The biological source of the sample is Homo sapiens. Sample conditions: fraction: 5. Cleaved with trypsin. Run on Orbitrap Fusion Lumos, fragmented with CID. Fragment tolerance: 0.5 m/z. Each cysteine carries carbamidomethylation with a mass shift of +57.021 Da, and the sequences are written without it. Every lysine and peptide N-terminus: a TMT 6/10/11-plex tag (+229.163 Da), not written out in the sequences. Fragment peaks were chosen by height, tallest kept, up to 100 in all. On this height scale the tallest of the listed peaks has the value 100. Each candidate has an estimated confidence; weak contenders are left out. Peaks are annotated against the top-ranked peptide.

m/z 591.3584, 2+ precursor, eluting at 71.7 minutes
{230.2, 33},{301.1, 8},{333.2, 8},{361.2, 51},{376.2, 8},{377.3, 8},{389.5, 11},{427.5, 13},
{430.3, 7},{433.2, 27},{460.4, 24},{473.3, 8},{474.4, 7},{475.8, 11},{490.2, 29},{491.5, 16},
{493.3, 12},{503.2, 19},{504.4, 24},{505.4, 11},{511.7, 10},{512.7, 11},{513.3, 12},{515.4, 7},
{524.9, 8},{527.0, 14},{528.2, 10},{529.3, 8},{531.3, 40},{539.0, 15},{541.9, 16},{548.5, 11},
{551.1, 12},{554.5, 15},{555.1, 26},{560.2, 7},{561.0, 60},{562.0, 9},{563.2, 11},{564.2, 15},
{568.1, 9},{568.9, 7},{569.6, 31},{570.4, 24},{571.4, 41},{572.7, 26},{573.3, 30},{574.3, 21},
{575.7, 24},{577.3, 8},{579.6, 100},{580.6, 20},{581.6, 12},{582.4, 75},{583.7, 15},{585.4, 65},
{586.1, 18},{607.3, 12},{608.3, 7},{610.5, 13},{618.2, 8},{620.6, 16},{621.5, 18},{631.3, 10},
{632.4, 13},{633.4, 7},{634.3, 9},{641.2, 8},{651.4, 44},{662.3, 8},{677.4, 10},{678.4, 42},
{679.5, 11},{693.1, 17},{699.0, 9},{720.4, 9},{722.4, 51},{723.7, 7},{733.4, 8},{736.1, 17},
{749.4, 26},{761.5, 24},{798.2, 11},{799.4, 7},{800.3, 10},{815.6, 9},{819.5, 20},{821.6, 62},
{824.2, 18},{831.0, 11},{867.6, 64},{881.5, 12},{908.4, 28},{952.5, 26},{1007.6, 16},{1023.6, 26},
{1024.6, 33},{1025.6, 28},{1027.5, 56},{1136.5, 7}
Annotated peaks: 376.2 (y1 +K), 433.2 (y2 +G), 504.4 (y3 +A), 651.4 (y4 +F), 722.4 (y5 +A), 821.6 (y6 +V), 361.2 (b1 +M), 460.4 (b2 +V), 531.3 (b3 +A), 678.4 (b4 +F), 749.4 (b5 +A), 634.3 (y4-NH3), 513.3 (b3-H2O), 333.2 (a1), 582.4 (p-H2O++), 505.4 (y3 iso1), 679.5 (b4 iso1)
Possible sequences:
#1 MVAFAGK	99%
Molecular formula: C49[13C]8H94N10[15N]2O12S
Precursor error: -1.8 ppm
Matched intensity: 26%
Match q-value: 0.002
Organism: Homo sapiens
Neutral mass: 1180.702 Da